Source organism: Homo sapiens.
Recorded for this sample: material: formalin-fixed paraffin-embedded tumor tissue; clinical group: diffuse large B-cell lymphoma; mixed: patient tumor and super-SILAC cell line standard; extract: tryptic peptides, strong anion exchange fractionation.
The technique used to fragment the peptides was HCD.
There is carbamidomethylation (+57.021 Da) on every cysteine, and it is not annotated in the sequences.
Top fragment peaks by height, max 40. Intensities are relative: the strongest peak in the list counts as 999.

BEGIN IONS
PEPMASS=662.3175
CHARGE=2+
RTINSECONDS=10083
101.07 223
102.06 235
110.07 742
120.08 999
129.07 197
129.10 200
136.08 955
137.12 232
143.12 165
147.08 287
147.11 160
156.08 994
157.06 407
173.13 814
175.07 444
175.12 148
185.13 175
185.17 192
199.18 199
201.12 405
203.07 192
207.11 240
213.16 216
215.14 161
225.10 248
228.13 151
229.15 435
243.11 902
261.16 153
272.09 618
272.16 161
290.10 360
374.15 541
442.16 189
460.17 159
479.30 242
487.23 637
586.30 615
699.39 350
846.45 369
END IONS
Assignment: SSDSTFLVLMSH (confidence 0.99)
Chemical formula: C57H90N14O20S | Monoisotopic mass: 1322.6177 Da | Precursor error: +2.1 ppm | Explained intensity: 62% | Bonds covered: 9 of 11 | Measured neutral mass: 1322.620 Da
Peak annotations:
| m/z | ion |
|---|---|
| 156.08 | y1 |
| 243.11 | y2 |
| 374.15 | y3 |
| 487.23 | y4 |
| 586.30 | y5 |
| 699.39 | y6 |
| 846.45 | y7 |
| 175.07 | b2 |
| 290.10 | b3 |
| 225.10 | y2-H2O |
| 157.06 | b2-H2O |
| 272.09 | b3-H2O |
| 460.17 | b5-H2O |
| 147.08 | a2 |
| 185.17 | LV-CO internal |
| 203.07 | SD internal |
| 213.16 | LV internal |
| 261.16 | FL internal |
| 110.07 | imm(H) |
| 120.08 | imm(F) |